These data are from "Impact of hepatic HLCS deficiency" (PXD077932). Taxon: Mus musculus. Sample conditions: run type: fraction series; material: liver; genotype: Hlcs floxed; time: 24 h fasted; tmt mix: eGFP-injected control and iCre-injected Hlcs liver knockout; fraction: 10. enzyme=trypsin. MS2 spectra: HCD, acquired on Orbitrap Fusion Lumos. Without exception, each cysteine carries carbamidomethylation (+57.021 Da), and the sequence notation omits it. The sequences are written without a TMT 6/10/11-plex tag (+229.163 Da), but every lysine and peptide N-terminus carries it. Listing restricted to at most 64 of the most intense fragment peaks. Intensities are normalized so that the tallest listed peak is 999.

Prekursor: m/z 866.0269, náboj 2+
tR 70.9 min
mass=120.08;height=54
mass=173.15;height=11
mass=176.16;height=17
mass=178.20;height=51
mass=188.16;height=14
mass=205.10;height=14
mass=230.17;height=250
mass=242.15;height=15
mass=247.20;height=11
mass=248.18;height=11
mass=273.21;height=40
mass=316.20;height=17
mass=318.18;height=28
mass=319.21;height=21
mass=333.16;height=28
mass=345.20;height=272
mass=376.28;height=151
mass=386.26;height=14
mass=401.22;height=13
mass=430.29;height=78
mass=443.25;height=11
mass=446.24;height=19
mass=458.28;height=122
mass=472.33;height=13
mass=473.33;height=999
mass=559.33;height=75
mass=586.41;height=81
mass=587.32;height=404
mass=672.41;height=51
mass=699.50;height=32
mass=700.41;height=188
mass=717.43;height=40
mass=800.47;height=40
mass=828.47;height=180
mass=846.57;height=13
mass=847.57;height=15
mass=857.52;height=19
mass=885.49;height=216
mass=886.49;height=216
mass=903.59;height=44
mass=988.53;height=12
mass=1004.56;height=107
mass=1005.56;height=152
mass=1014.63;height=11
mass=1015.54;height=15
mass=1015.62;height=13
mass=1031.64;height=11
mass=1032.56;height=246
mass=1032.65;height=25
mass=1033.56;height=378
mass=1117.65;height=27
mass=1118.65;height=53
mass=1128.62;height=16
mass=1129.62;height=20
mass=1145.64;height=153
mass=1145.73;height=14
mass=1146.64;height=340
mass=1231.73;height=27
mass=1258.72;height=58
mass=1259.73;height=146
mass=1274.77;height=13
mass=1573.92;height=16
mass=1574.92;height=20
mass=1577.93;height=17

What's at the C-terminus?
That is lysine (K).

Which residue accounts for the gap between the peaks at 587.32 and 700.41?
The gap amounts to 113.09; the matching residue is leucine or isoleucine (L/I) at residue mass 113.08.

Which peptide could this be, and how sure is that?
{"DIELQGFLIPK": "99%"}

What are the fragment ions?
120.08 -> imm. F, 205.10 -> int(GF), 230.17 -> cleaved tag, 242.15 -> int(LQ), 318.18 -> int(GFL), 333.16 -> int(QGF), 345.20 -> b1+, 376.28 -> y1+, 430.29 -> a2+, 446.24 -> int(LQGF), 458.28 -> b2+, 473.33 -> y2+, 559.33 -> a3+, 586.41 -> y3+, 587.32 -> b3+, 672.41 -> a4+, 699.50 -> y4+, 700.41 -> b4+, 800.47 -> a5+, 828.47 -> b5+, 846.57 -> y5+, 885.49 -> b6+, 886.49 -> b6+ 13C, 903.59 -> y6+, 1004.56 -> a7+, 1015.54 -> b7-NH3+, 1031.64 -> y7+, 1032.56 -> b7+, 1117.65 -> a8+, 1128.62 -> b8-NH3+, 1129.62 -> b8-NH3+ 13C, 1145.64 -> b8+, 1258.72 -> b9+

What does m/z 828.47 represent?
The peak at m/z 828.47 is b5+: the first 5 residues (DIELQ), charge 1+.

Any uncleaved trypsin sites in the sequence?
Zero missed sites.

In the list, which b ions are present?
b1, b2, b3, b4, b5, b6, b7, b8 and b9.